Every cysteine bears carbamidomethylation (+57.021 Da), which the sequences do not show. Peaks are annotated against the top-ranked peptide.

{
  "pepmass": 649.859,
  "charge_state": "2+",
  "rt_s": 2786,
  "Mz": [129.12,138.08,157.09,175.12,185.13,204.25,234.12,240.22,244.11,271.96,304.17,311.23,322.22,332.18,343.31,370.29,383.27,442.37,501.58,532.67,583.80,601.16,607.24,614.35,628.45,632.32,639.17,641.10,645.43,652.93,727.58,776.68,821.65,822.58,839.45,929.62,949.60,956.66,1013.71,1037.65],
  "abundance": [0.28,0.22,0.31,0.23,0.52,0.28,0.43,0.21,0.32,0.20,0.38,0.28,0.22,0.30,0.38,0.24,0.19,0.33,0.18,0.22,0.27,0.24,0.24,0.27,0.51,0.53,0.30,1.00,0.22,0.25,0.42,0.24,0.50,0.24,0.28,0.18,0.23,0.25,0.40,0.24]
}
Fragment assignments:
  157.09 a2 or y1-H2O
  175.12 y1
  185.13 b2
  343.31 y3 or b4
  383.27 b5-NH3
  442.37 y4
  614.35 y13++
  628.45 y6
  641.10 p-H2O++
  727.58 y7
  839.45 b10-H2O
  956.66 y10
  1013.71 y11
Sequence: ALTGGGDVSVVAPR, 0.99
Calculated monoisotopic mass: 1297.6990 Da | Matched intensity: 41% | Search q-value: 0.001 | From protein: Tol-Pal system protein TolB (tolB, A0AAX3WHL1) | Species: Methylorubrum extorquens | Order not fixed by the main ion series: G5-D7, S9-V10, V11-P13

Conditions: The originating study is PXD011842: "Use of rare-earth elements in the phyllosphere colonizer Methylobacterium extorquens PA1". This one is from Methylorubrum extorquens PA1. Protease for the digest: trypsin. How were the spectra acquired? On Orbitrap Fusion, using HCD. Fragment masses are of low resolution, good to about 0.5 m/z.